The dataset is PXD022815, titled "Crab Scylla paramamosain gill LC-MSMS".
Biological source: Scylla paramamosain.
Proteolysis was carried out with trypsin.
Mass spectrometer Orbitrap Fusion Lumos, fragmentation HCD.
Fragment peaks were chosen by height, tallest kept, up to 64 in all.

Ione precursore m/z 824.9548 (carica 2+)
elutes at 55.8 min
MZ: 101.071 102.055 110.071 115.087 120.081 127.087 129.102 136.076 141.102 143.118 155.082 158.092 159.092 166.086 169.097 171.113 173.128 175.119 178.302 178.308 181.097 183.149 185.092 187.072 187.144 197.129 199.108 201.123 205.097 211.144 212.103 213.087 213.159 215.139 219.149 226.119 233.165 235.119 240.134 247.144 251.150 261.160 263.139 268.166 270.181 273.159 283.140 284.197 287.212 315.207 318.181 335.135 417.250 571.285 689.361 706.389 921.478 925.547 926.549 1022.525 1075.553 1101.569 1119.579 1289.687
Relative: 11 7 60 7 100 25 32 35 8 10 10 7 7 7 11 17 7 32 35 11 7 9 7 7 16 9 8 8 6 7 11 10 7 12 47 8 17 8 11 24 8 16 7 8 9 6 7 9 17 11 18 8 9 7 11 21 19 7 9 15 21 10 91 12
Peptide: FVLGLPTGGTPLGTYR
Match probability: 99%
Other candidates: none
Calculated monoisotopic mass: 1647.8984 Da
Precursor error: -2.1 ppm
Share of listed intensity explained: 51%
Bond coverage: 8 of 15
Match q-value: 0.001
Protein's organism: Scylla paramamosain
Neutral mass: 1647.895 Da
Cleavage: one end was not made by the enzyme
Order taken from the database: F1-V2, G8-T10, P11-Y15
Annotated peaks: y1 +R at 175.119, y6 at 706.389, y9 +GGT at 921.478, y10 +T at 1022.525, y11 +P at 1119.579, y13 +GL at 1289.687, b2 +FV at 247.144, b4 +LG at 417.250, y1-NH3 at 158.092, y6-NH3 at 689.361, y11-H2O at 1101.569, a2 at 219.149, LG-CO internal at 143.118, LG internal at 171.113, PT-H2O internal at 181.097, LP-CO internal at 183.149, PT internal at 199.108, LP internal at 211.144, VL internal at 213.159, GLP internal at 268.166, VLG internal at 270.181, LGL internal at 284.197, imm. F at 120.081, imm. Y at 136.076